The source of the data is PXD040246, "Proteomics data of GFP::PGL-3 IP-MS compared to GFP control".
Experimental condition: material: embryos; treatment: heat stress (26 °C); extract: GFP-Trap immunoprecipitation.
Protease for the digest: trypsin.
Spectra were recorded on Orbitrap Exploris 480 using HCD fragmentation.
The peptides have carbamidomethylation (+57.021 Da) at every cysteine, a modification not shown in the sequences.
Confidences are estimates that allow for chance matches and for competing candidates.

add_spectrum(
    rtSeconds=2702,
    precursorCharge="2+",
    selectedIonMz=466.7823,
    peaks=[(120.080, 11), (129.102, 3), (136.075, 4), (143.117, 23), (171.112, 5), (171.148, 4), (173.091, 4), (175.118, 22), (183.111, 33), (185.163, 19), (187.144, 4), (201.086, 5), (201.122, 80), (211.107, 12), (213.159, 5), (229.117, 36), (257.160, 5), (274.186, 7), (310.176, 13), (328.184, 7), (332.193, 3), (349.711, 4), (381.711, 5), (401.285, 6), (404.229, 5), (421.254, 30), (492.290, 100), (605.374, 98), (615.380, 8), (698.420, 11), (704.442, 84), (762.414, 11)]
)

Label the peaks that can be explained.
y1 +R 175.118 | y2 +V 274.186 | y3 +F 421.254 | y4 +A 492.290 | y5 +L 605.374 | y6 +V 704.442 | b2 +EV 229.117 | b3 +V 328.184 | y2-NH3 257.160 | y3-NH3 404.229 | b2-H2O 211.107 | b3-H2O 310.176 | a2 201.122 | int(VL-CO) 185.163 | int(VL) 213.159 | int(LAF) 332.193 | imm F 120.080

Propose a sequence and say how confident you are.
EVVLAFVR (confidence 99%)

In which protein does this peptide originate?
CCR4-NOT transcription complex subunit 11 (ntl-11, Q9NA34), residues 491 to 498.

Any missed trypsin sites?
No site was missed.

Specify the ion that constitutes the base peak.
m/z 492.290, ion y4, the last 4 residues (AFVR), charge 1+.

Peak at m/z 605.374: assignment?
m/z 605.374 is due to y5, that is, the last 5 residues (LAFVR), charge 1+.